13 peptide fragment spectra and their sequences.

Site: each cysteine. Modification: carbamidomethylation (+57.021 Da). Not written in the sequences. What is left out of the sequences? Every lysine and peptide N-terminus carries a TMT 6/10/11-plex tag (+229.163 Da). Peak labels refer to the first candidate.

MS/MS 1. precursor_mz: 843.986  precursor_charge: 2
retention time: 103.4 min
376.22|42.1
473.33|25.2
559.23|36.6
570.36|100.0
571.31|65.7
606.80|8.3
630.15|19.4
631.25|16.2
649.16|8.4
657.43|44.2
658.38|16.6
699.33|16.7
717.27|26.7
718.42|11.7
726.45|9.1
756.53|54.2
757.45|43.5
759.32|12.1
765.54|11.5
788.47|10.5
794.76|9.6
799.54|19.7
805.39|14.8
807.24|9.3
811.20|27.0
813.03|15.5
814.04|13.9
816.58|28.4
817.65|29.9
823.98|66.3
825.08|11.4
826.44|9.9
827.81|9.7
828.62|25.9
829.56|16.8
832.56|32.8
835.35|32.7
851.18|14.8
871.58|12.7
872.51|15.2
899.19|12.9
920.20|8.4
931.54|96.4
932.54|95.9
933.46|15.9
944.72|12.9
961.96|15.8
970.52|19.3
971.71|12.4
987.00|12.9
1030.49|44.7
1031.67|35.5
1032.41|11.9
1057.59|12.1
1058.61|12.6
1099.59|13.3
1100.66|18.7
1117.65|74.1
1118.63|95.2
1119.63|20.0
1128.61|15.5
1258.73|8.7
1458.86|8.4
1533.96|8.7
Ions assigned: 376.22 [y1 +K] | 473.33 [y2 +P] | 570.36 [y3 +P] | 657.43 [y4 +S] | 756.53 [y5 +V] | 871.58 [y6 +D] | 970.52 [y7 +V] | 1057.59 [y8 +S] | 1128.61 [y9 +A] | 559.23 [b3 +SIE] | 630.15 [b4 +A] | 717.27 [b5 +S] | 816.58 [b6 +V] | 931.54 [b7 +D] | 1030.49 [b8 +V] | 1117.65 [b9 +S] | 699.33 [b5-H2O] | 1099.59 [b9-H2O] | 835.35 [prec-H2O++] | 658.38 [y4 M+1] | 718.42 [b5 M+1] | 971.71 [y7 M+1] | 1031.67 [b8 M+1]
Peptide matches:
- SIEASVDVSPPK: near certain, 99%
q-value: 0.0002

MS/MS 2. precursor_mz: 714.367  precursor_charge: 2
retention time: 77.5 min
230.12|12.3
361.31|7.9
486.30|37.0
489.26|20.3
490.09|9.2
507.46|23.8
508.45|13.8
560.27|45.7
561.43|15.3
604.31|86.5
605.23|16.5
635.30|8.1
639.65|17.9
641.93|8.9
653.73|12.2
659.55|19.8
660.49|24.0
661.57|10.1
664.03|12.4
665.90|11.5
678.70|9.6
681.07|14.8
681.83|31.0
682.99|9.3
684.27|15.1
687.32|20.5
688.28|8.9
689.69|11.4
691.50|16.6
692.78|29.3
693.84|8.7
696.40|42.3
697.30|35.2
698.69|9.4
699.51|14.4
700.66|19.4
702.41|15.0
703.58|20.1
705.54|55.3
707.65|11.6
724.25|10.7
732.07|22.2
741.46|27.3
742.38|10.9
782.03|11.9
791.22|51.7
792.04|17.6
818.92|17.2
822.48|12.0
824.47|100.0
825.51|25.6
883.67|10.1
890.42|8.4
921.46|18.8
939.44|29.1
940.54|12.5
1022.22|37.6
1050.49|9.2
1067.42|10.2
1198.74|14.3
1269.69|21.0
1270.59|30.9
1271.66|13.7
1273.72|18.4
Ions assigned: 507.46 [y2 +MK] | 824.47 [y5 +TSE] | 939.44 [y6 +D] | 1067.42 [y7 +Q] | 361.31 [b1 +M] | 489.26 [b2 +Q] | 604.31 [b3 +D] | 921.46 [b6 +TSE] | 1050.49 [y7-NH3] | 687.32 [b4-H2O] | 705.54 [prec-H2O++] | 605.23 [b3 M+1] | 688.28 [b4-H2O M+1] | 825.51 [y5 M+1] | 940.54 [y6 M+1]
Peptide matches:
- MQDTSEMK: near certain, 99%
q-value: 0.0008

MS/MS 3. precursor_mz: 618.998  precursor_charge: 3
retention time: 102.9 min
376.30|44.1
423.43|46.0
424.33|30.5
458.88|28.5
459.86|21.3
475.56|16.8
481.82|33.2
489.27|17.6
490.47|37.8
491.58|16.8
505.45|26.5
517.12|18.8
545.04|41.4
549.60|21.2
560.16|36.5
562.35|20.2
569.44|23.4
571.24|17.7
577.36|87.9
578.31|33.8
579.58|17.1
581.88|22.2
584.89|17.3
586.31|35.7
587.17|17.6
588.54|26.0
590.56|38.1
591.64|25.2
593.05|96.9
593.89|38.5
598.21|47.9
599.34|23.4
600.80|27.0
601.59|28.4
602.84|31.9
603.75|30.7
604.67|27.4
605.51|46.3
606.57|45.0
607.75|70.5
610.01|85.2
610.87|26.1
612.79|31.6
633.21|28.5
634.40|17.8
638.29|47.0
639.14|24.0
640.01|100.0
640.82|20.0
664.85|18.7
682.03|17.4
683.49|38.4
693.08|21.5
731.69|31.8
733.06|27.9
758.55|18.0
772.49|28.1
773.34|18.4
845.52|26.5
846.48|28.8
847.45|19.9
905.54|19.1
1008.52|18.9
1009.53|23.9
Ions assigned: 376.30 [y1 +K] | 490.47 [y2 +N] | 577.36 [y3 +S] | 549.60 [y8++] | 584.89 [y9++ +A] | 758.55 [b5] | 905.54 [b6 +F] | 481.82 [b7++ +G] | 590.56 [b9++ +CG] | 640.01 [b10++ +V] | 683.49 [b11++ +S] | 491.58 [y2 M+1] | 578.31 [y3 M+1]
Peptide matches:
- DTQLAFGCGVSNK: very likely, 90%
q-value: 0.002

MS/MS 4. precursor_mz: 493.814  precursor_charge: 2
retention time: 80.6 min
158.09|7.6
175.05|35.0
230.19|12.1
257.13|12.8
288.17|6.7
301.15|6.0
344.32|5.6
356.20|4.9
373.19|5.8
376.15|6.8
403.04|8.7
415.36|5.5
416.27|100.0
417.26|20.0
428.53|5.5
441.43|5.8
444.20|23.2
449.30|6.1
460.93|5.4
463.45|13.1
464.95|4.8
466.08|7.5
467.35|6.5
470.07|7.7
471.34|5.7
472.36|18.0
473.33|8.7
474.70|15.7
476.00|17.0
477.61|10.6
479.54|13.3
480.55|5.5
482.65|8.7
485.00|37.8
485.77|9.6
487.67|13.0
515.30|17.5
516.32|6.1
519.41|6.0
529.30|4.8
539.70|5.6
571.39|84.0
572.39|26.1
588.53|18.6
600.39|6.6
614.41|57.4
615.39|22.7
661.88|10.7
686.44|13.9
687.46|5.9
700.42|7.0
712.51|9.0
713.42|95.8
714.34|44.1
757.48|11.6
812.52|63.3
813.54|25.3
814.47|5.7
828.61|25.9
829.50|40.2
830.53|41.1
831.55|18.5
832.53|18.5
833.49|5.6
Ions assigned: 175.05 [y1 +R] | 373.19 [y3 +VV] | 472.36 [y4 +V] | 571.39 [y5 +V] | 686.44 [y6 +D] | 301.15 [b1 +A] | 416.27 [b2 +D] | 515.30 [b3 +V] | 614.41 [b4 +V] | 713.42 [b5 +V] | 812.52 [b6 +V] | 158.09 [y1-NH3] | 257.13 [y2-NH3] | 356.20 [y3-NH3] | 485.00 [prec-H2O++] | 417.26 [b2 M+1] | 516.32 [b3 M+1] | 572.39 [y5 M+1] | 615.39 [b4 M+1] | 687.46 [y6 M+1] | 714.34 [b5 M+1] | 813.54 [b6 M+1]
Peptide matches:
- ADVVVVR: near certain, 99%
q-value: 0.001

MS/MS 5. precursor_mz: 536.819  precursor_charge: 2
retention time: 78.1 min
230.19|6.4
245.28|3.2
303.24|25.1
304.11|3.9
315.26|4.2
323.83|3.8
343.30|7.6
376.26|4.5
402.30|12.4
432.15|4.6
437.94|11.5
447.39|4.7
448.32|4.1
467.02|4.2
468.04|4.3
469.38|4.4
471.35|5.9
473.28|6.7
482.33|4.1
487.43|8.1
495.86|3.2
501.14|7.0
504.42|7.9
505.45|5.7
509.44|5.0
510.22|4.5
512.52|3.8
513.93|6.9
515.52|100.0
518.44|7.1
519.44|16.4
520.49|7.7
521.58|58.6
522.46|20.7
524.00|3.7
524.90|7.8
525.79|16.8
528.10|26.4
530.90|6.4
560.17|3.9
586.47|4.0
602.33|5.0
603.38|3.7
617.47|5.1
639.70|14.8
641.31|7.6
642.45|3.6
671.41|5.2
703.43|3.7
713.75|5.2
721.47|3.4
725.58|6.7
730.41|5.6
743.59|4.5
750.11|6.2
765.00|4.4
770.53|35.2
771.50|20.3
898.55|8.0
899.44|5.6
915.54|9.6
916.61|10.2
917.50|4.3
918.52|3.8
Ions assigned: 303.24 [y2 +QR] | 602.33 [y5 +GLE] | 730.41 [y6 +Q] | 343.30 [b1 +I] | 471.35 [b2 +Q] | 770.53 [b5 +GLE] | 898.55 [b6 +Q] | 315.26 [a1] | 528.10 [prec-H2O++] | 771.50 [b5 M+1] | 899.44 [b6 M+1]
Peptide matches:
- IQGLEQR: very likely, 95%
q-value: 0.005

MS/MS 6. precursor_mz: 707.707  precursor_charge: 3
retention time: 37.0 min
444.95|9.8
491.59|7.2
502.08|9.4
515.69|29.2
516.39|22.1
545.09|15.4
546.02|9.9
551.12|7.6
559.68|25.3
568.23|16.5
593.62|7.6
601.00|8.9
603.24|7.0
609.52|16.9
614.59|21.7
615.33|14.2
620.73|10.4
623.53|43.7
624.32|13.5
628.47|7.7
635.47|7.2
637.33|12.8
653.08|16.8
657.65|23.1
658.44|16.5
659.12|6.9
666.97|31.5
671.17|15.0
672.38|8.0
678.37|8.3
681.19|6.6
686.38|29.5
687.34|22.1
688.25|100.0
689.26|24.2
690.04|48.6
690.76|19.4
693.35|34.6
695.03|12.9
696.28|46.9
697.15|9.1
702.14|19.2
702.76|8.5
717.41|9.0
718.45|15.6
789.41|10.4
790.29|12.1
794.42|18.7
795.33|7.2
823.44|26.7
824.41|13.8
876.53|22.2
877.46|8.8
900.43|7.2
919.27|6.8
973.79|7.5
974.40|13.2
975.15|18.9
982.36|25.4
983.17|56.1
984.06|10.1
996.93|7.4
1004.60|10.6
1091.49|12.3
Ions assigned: 688.25 [y7] | 789.41 [y8 +T] | 876.53 [y9 +S] | 1004.60 [y10 +Q] | 1091.49 [y11 +S] | 603.24 [y12++ +N] | 623.53 [b7++] | 666.97 [b8++ +S] | 717.41 [b9++ +T] | 794.42 [b11++ +PG] | 689.26 [y7 M+1] | 877.46 [y9 M+1]
Peptide matches:
- KQNSNSQSTPGSSGQR: near certain, 99%
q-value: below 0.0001

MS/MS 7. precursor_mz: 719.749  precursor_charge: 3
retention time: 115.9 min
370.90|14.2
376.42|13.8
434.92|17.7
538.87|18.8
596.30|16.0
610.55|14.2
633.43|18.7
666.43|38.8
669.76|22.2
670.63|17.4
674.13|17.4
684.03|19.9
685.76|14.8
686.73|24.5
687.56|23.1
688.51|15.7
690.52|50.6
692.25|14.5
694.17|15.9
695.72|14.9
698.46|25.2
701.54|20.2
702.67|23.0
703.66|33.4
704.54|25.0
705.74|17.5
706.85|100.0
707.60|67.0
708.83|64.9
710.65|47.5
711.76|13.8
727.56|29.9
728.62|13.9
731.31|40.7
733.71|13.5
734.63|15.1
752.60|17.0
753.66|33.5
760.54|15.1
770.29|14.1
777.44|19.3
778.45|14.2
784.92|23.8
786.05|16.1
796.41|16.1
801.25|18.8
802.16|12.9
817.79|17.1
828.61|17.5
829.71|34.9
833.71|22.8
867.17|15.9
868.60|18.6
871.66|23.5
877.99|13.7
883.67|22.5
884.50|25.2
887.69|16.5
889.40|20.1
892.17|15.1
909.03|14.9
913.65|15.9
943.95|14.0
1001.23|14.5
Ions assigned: 538.87 [y10++] | 674.13 [y14++] | 829.71 [y18++] | 868.60 [b8]
Peptide matches:
- VVAVAAAGVGGPGLTELGHPR: very likely, 90%
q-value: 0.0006

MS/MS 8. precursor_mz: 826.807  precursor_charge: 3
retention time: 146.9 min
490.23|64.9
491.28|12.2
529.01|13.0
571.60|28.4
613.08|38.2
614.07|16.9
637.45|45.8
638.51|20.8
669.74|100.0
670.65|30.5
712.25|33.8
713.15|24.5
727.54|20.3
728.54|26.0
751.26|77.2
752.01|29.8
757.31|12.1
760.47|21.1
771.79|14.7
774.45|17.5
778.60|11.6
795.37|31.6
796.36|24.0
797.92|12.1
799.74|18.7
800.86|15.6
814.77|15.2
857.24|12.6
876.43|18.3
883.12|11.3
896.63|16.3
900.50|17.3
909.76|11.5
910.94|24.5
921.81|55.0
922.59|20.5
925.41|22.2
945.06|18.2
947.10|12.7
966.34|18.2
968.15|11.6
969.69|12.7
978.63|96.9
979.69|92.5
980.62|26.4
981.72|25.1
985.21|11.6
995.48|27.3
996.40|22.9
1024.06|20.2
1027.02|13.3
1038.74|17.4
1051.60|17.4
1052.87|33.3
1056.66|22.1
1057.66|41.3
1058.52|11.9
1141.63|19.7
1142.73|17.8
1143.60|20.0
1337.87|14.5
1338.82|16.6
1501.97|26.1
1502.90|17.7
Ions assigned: 490.23 [y2 +NK] | 637.45 [y3 +F] | 978.63 [y6 +PML] | 1141.63 [y7 +Y] | 571.60 [y7++] | 712.25 [y10++ +PAL] | 876.43 [y13++ +ELS] | 727.54 [b5] | 969.69 [b7 +EL] | 1056.66 [b8 +S] | 613.08 [b10++ +PA] | 1337.87 [b11 +L] | 669.74 [b11++] | 751.26 [b12++ +Y] | 799.74 [b13++ +P] | 921.81 [b15++ +ML] | 995.48 [b16++ +F] | 1038.74 [b8-H2O] | 491.28 [y2 M+1] | 638.51 [y3 M+1] | 1142.73 [y7 M+1]
Peptide matches:
- DLVGLELSPALYPMLFNK: very likely, 90%
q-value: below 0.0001

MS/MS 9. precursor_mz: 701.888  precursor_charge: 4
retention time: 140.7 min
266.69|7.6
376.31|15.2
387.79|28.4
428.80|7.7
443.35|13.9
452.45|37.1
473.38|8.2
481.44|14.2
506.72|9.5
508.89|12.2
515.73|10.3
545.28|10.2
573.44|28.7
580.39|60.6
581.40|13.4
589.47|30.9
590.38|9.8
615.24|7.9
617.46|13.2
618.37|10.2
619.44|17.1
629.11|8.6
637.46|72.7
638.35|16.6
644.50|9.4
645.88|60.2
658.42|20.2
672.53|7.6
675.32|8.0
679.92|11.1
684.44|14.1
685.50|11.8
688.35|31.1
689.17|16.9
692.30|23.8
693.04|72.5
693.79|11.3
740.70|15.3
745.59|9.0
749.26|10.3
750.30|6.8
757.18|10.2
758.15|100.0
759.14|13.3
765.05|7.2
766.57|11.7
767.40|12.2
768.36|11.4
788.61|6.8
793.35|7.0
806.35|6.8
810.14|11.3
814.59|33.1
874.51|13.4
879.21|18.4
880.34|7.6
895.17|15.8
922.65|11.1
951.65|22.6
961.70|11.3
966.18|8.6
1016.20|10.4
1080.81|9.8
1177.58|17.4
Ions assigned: 376.31 [y1 +K] | 266.69 [y2++ +R] | 387.79 [y4++ +EL] | 452.45 [y5++ +E] | 508.89 [y6++ +L] | 573.44 [y7++ +E] | 758.15 [y10++ +LQQ] | 814.59 [y11++ +L] | 879.21 [y12++ +E] | 922.65 [y13++ +S] | 966.18 [y14++ +S] | 644.50 [y14+++] | 545.28 [b3 +SEV] | 658.42 [b4 +L] | 745.59 [b5 +S] | 874.51 [b6 +E] | 961.70 [b7 +S] | 1177.58 [b9 +SE] | 589.47 [b9++] | 645.88 [b10++ +L] | 766.57 [b12++ +LQ] | 895.17 [b14++ +QE] | 951.65 [b15++ +L] | 1016.20 [b16++ +E] | 1080.81 [b17++ +E]
Peptide matches:
- SEVLSESSELLQQELEELRK: near certain, 99%
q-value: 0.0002

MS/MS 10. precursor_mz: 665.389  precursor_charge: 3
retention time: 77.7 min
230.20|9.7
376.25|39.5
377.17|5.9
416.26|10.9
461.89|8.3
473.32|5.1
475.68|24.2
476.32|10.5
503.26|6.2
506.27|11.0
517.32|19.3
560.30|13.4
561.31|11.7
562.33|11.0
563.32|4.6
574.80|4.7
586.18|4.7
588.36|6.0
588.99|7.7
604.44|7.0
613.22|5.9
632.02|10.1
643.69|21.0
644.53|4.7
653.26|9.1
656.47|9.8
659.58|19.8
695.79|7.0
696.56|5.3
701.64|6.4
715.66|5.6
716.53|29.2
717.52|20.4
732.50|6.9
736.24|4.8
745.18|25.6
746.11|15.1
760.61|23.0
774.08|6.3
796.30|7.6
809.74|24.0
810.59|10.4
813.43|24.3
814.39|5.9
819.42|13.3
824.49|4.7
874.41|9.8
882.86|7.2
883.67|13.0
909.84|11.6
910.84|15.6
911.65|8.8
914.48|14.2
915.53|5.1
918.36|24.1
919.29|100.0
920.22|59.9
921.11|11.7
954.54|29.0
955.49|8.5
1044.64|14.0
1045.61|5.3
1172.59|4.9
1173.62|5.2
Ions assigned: 376.25 [y1 +K] | 604.44 [y3 +EV] | 732.50 [y4 +Q] | 819.42 [y5 +S] | 1044.64 [y7 +PQ] | 701.64 [y8++ +K] | 745.18 [y9++ +S] | 809.74 [y10++ +E] | 506.27 [b2 +FE] | 588.36 [b6++] | 632.02 [b7++ +S] | 695.79 [b8++ +Q] | 760.61 [b9++ +E] | 659.58 [prec-H2O+++] | 1045.61 [y7 M+1]
Peptide matches:
- FESKPQSQEVK: near certain, 99%
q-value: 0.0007

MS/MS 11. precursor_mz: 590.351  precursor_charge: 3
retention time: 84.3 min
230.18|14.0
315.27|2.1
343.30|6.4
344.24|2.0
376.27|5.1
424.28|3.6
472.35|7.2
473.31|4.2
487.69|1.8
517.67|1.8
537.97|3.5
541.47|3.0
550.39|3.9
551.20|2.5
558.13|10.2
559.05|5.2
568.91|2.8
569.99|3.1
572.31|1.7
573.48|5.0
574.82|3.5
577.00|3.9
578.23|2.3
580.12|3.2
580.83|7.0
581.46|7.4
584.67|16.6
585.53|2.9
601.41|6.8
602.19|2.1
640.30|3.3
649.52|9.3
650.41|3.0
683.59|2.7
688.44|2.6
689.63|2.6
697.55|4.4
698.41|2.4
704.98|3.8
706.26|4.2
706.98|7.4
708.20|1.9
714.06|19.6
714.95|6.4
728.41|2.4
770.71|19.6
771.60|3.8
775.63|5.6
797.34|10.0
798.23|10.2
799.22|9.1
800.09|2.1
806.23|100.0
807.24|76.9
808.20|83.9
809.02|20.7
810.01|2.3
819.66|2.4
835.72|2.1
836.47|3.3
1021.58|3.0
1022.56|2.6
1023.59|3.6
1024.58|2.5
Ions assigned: 376.27 [y1 +K] | 541.47 [y5++] | 649.52 [y7++ +ES] | 714.06 [y8++ +E] | 343.30 [b1 +L] | 472.35 [b2 +E] | 601.41 [b3 +E] | 688.44 [b4 +S] | 697.55 [b8++] | 315.27 [a1] | 573.48 [a3]
Peptide matches:
- LEESSFNKK: very likely, 90%
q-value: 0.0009

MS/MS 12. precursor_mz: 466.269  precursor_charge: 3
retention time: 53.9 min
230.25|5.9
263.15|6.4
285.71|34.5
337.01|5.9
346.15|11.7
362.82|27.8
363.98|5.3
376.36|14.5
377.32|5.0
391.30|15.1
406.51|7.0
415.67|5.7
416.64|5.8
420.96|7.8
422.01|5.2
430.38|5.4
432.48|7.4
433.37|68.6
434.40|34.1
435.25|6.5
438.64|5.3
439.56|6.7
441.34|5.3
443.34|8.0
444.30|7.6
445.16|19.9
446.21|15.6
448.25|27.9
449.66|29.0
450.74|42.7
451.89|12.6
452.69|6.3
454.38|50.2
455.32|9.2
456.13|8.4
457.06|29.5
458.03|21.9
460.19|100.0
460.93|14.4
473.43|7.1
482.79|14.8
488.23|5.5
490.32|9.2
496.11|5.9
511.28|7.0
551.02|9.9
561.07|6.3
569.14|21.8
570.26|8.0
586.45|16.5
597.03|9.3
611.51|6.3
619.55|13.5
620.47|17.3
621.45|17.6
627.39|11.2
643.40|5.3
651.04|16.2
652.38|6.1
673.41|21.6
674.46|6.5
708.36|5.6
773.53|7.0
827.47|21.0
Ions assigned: 376.36 [y1 +K] | 433.37 [y2 +G] | 285.71 [y3++ +H] | 627.39 [y4 +G] | 362.82 [y5++ +P] | 586.45 [b3 +LEN] | 673.41 [b4 +S] | 827.47 [b6 +PG] | 482.79 [b7++ +H] | 511.28 [b8++ +G] | 454.38 [b2-H2O or y7-H2O++] | 460.19 [prec-H2O+++] | 377.32 [y1 M+1] | 674.46 [b4 M+1]
Peptide matches:
- LENSPGHGK: very likely, 95%
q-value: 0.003

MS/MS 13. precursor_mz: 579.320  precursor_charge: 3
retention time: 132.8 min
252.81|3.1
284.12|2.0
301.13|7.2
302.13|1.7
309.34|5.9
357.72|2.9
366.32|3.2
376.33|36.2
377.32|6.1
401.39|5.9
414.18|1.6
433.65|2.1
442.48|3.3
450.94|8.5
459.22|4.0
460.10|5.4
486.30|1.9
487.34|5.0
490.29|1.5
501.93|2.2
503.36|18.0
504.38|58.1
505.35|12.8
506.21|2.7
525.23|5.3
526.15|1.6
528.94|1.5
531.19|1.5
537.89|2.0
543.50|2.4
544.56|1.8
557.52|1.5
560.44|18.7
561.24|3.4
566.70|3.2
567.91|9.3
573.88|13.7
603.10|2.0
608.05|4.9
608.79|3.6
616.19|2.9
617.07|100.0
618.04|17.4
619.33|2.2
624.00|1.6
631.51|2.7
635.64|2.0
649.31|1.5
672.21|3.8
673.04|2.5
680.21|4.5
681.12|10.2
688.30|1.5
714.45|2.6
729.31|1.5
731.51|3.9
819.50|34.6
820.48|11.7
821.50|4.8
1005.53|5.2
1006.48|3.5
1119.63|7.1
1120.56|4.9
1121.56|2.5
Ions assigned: 376.33 [y1 +K] | 504.38 [y2 +Q] | 252.81 [y2++] | 309.34 [y3++ +L] | 731.51 [y4 +N] | 366.32 [y4++] | 459.22 [y5++ +W] | 490.29 [b2 +EM] | 619.33 [b3 +E] | 819.50 [b5 +SI] | 1005.53 [b6 +W] | 503.36 [b6++] | 1119.63 [b7 +N] | 560.44 [b7++] | 617.07 [b8++ +L] | 681.12 [b9++ +Q] | 487.34 [y2-NH3] | 714.45 [y4-NH3] | 450.94 [y5-NH3++] | 401.39 [b5-H2O++] | 377.32 [y1 M+1] | 505.35 [y2 M+1] | 820.48 [b5 M+1] | 1006.48 [b6 M+1] | 1120.56 [b7 M+1]
Peptide matches:
- EMESIWNLQK: near certain, 99%
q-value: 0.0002

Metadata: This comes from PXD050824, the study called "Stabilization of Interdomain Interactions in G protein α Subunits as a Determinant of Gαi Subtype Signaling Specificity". Taxon: Homo sapiens. Proximity-labeling proteomics compared the interaction partners of the closely related G protein subunits Gαi1 and Gαi2 to explain why Gαi1 engages targets such as PDZ-RhoGEF more strongly. Labeled proteins were digested on bead, multiplexed with TMT 11-plex and fractionated, so each run mixes all conditions. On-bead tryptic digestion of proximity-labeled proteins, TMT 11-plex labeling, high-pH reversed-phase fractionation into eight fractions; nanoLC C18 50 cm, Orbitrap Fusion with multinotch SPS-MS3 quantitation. Cleaved with trypsin. Spectra were acquired by CID fragmentation; the instrument was Orbitrap Fusion. Fragment masses are of low resolution, good to about 0.5 m/z.